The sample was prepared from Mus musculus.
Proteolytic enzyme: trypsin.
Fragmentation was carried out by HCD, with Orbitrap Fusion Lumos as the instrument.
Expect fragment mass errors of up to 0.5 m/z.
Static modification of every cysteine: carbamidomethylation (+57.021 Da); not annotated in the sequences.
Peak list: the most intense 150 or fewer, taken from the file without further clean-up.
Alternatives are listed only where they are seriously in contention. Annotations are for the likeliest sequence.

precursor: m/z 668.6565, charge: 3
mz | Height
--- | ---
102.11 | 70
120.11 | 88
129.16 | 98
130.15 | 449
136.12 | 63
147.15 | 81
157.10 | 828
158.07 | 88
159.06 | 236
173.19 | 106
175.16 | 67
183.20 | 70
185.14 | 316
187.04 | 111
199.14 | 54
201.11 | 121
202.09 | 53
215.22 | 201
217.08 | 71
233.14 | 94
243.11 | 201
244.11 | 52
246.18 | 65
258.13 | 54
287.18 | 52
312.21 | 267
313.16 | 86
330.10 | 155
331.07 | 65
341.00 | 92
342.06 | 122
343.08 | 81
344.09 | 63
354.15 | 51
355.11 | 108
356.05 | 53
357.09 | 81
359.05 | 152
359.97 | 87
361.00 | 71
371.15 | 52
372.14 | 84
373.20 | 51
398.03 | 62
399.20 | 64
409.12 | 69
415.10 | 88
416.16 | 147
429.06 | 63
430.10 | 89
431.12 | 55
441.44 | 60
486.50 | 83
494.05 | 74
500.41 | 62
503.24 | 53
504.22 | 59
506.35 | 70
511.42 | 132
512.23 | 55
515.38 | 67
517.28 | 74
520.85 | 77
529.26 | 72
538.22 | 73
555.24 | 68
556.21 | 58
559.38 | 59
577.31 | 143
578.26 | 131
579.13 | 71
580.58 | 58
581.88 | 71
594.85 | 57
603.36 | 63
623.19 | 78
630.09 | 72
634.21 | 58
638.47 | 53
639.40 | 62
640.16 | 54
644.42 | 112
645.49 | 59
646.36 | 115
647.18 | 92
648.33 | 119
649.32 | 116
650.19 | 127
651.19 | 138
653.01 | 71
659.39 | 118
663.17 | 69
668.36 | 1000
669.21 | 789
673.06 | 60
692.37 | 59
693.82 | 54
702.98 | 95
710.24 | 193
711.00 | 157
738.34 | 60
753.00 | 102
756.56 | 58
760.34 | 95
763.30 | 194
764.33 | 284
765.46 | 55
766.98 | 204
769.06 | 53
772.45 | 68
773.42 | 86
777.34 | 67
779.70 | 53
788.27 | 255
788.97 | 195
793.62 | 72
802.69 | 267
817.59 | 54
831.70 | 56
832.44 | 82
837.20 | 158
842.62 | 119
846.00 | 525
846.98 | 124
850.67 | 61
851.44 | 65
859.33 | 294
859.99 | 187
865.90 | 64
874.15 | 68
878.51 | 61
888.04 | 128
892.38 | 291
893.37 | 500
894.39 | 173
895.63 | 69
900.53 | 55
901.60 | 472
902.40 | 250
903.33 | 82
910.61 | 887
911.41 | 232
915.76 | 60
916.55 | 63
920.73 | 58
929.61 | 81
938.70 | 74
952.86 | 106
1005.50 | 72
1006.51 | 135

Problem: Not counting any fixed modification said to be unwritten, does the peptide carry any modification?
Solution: No modifications to list.

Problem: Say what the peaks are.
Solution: 147.15 (y1) | 157.10 (a2) | 185.14 (b2) | 416.16 (y3) | 429.06 (b4) | 515.38 (y4) | 517.28 (y8²⁺) | 581.88 (y9²⁺) | 644.42 (y5) | 645.49 (y5 13C) | 646.36 (y10²⁺) | 702.98 (y11²⁺) | 773.42 (y6) | 846.00 (y14²⁺) | 910.61 (y15²⁺) | 929.61 (b16²⁺)

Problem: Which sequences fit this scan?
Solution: AIEDGNLEEMEEEVRLK
Conf.: very high

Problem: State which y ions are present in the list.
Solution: y1, y3, y4, y5, y6, y8, y9, y10, y11, y14 and y15.

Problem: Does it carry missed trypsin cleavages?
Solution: The missed-cleavage count is 1, with no cut after R15.

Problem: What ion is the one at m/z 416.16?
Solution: m/z 416.16 is assigned as y3, that is, the last 3 residues (RLK), charge 1+.

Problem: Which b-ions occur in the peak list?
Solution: b2, b4 and b16.